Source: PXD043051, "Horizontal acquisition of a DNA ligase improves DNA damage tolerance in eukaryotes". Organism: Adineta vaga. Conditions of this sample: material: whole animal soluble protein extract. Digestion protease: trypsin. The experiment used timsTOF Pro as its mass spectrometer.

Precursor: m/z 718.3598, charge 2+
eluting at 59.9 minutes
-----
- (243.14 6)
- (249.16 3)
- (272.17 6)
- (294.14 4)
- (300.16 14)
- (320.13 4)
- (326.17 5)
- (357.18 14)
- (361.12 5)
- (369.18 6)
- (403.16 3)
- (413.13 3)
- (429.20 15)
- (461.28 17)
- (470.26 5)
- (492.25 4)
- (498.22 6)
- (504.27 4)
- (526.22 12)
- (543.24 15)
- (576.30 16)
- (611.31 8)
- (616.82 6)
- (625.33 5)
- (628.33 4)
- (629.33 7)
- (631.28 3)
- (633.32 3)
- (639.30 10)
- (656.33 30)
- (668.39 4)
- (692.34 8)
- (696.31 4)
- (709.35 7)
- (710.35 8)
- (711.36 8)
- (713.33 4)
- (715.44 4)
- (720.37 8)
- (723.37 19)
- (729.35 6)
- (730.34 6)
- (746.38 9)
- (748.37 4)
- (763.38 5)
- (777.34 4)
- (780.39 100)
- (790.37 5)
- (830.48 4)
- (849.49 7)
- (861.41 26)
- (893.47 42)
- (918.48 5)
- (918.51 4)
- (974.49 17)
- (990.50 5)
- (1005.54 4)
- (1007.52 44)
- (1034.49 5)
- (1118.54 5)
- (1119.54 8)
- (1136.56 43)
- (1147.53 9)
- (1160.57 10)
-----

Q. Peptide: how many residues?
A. 13 residues long.

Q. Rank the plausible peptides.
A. Q[Deamidated]AVENLGFDTVNK
Match confidence: probable, 95%

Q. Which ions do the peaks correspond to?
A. {"461.28": "y4", "576.30": "y5", "723.37": "y6", "780.39": "y7", "893.47": "y8", "1007.52": "y9", "504.27": "y9++", "1136.56": "y10", "300.16": "b3", "429.20": "b4", "543.24": "b5", "656.33": "b6", "990.50": "y9-NH3", "1118.54": "y10-H2O", "1119.54": "y10-NH3", "526.22": "b5-NH3", "639.30": "b6-NH3", "628.33": "a6", "709.35": "precursor-H2O++", "320.13": "internal GFD", "357.18": "internal ENL"}

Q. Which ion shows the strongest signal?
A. The ion y7 accounts for m/z 780.39: the last 7 residues (GFDTVNK), charge 1+.

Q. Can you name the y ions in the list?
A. y4, y5, y6, y7, y8, y9 and y10.

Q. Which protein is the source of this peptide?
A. Amine oxidase domain-containing protein (EDS130_LOCUS1455, A0A813NIV2, Adineta ricciae), residues 292 to 304 (other genes whose proteins hold it: 1).